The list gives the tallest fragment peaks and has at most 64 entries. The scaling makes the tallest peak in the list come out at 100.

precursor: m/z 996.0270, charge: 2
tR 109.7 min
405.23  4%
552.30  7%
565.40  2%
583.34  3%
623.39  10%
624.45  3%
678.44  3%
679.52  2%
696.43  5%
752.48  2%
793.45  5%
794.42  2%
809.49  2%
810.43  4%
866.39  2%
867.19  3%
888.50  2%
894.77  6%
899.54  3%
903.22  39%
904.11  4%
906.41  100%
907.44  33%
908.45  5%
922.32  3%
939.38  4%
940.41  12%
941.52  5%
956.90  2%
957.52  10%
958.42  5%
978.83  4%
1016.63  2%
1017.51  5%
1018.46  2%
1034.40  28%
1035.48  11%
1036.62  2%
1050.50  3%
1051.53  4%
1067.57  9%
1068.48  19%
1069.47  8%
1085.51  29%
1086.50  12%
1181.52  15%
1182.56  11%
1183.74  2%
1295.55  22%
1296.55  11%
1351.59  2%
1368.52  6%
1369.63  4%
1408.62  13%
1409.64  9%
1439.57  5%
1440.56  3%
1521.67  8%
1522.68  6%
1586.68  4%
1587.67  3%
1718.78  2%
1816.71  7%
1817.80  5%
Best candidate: VSPSVILNFQPGEAFMVR, probability 99%
Precursor error: +2.4 ppm
Bonds covered: 12 of 17
Measured neutral mass: 1990.039 Da
Order not fixed by the main ion series: V1-S2, P3-V5, G12-E13, M16-V17
Annotated peaks: 405.23 = y3, 552.30 = y4, 565.40 = b6-H2O, 583.34 = b6, 623.39 = y5, 624.45 = y5 M+1, 678.44 = b7-H2O, 696.43 = b7, 793.45 = b8-NH3, 794.42 = b8-NH3 M+1, 809.49 = y7, 810.43 = b8, 888.50 = y8-H2O, 903.22 = y16(2+), 906.41 = y8, 907.44 = y8 M+1, 939.38 = b9-H2O, 940.41 = b9-NH3, 941.52 = b9-NH3 M+1, 957.52 = b9, 958.42 = b9 M+1, 1034.40 = y9, 1035.48 = y9 M+1, 1067.57 = b10-H2O, 1068.48 = b10-NH3, 1069.47 = b10-NH3 M+1, 1085.51 = b10, 1086.50 = b10 M+1, 1181.52 = y10, 1295.55 = y11, 1296.55 = y11 M+1, 1351.59 = b13-NH3, 1368.52 = b13, 1369.63 = b13 M+1, 1408.62 = y12, 1409.64 = y12 M+1, 1439.57 = b14, 1440.56 = b14 M+1, 1521.67 = y13, 1522.68 = y13 M+1, 1586.68 = b15, 1587.67 = b15 M+1, 1816.71 = b17, 1817.80 = b17 M+1

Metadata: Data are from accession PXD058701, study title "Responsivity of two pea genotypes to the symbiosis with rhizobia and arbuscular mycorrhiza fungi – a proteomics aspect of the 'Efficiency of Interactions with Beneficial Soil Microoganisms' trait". Material from Lathyrus oleraceus was analysed. Sample conditions: strain: k-3358 (low responsive); material: root; treatment: non-inoculated control; time: 4 weeks growth; medium: non-sterile soil. Proteolytic enzyme: trypsin. For these measurements the instrument was LTQ Orbitrap and fragmentation was done by CID. Fragments were measured at unit resolution, so match them within 0.5 m/z.